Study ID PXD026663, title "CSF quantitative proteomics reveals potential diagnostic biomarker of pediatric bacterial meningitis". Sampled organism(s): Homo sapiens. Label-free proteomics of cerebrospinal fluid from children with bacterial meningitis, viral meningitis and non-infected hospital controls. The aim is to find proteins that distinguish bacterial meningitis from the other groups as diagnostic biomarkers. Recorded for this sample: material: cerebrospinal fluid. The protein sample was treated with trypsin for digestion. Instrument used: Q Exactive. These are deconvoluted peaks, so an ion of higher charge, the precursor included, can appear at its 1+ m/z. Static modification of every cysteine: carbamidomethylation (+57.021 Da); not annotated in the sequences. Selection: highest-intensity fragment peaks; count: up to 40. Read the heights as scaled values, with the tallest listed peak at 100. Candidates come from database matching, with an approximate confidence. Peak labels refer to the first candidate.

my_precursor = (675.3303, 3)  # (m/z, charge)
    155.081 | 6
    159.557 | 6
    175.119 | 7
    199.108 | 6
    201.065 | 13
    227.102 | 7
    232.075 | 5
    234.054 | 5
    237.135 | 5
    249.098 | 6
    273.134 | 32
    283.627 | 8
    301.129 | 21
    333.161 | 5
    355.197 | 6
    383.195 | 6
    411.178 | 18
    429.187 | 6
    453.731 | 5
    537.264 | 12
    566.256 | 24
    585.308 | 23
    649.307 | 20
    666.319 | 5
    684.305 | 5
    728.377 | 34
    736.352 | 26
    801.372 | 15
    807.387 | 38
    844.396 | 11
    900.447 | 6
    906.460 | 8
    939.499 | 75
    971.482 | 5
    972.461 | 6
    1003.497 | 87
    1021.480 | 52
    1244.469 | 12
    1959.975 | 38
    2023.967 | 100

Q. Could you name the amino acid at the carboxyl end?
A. Arginine (R)

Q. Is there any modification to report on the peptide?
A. Yes. Reportable: oxidation on M16.

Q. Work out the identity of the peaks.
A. y1 (175.119); internal PE-CO (199.108); internal PE (227.102); internal HV (237.135); a2 (273.134); b4++ (283.627); b2 (301.129); b5++ (333.161); internal PEK (355.197); internal AVDP (383.195); b3-H2O (411.178); b3 (429.187); b8++ (453.731); y5-CH4SO (585.308); y5 (649.307); b6 (736.352); b7 (807.387); b8 (906.460); y8-CH4SO (939.499); y8 (1003.497); b9 (1021.480); parent (2023.967)

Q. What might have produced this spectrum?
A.
* HYQHVAAVDPEKAQQM(ox)R, 99%

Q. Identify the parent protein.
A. Amyloid beta precursor like protein 1 (APLP1, P51693), residues 430 to 446.

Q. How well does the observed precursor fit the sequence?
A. That is an error of -0.2 ppm, since the calculated m/z is 675.3304.